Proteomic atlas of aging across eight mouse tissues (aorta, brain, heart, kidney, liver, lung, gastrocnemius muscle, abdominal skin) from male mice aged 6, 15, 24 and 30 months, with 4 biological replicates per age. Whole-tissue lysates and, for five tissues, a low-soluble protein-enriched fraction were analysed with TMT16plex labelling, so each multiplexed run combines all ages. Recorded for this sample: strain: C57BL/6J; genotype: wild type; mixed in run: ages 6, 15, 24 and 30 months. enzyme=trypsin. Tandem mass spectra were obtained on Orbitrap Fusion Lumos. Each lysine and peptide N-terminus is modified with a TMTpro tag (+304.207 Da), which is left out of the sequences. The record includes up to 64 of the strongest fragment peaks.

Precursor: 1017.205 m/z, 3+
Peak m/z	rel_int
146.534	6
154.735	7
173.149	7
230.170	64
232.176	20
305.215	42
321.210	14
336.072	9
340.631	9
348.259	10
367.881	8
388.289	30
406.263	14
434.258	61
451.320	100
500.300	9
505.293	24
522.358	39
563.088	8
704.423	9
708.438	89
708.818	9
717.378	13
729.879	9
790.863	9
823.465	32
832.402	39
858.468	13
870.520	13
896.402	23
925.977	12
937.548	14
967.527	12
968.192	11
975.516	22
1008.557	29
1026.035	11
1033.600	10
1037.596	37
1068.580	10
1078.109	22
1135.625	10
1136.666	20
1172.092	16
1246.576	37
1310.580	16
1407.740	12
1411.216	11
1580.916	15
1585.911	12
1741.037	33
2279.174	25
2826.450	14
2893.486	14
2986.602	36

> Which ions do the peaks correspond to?
y1: 451.32
y2: 522.36
y3: 708.44
y4: 823.47
y6: 1037.60
y7: 1136.67
y10++: 870.52
b1: 434.26
b2: 505.29
b5: 896.40
b9: 1310.58
b4-CH4SO: 717.38
b5-CH4SO: 832.40
b9-CH4SO: 1246.58
a1: 406.26
whole tag: 305.22

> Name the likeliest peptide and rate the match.
EAM(+15.99)EDGEIDGNKVTLDWAK
P(correct): 0.99
Next best: -

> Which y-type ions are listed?
y1, y2, y3, y4, y6, y7 and y10.

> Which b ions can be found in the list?
b1, b2, b5 and b9.

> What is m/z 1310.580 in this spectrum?
m/z 1310.580 is b9: the first 9 residues (EAMEDGEID), charge 1+.